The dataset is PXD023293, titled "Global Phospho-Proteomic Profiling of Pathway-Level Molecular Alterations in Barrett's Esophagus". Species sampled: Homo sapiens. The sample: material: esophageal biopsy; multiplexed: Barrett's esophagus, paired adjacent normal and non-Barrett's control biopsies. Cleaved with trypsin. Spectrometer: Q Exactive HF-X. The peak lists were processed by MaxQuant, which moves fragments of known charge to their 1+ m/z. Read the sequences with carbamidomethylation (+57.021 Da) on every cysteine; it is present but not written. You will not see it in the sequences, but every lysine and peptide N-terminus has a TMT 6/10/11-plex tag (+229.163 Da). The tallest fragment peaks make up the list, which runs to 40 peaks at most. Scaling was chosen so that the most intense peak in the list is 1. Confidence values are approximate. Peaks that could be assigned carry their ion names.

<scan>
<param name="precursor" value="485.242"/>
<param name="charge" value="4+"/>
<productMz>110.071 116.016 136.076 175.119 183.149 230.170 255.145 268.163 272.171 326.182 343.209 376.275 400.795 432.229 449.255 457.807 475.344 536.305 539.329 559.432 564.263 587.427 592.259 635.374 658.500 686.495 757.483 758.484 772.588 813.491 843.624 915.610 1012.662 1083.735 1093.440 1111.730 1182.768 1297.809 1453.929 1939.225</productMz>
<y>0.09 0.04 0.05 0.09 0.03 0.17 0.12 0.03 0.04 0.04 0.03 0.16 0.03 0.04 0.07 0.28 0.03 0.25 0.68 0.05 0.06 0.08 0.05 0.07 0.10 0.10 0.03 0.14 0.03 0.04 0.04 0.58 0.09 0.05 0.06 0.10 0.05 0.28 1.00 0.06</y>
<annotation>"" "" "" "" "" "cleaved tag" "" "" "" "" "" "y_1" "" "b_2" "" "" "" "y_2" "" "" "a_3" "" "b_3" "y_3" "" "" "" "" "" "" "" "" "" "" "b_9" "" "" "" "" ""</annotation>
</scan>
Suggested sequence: DSCQGDSGGPLVCK [fairly high, 90%]
Molecular formula: C73[13C]8H134N20[15N]2O28S2
Theoretical neutral mass: 1936.9388 Da
Explained intensity: 16%
Backbone bonds with an ion: 6 of 13
Measured neutral mass: 1936.939 Da
Residues whose order the peaks leave open: D1-S2, Q4-G9, P10-L11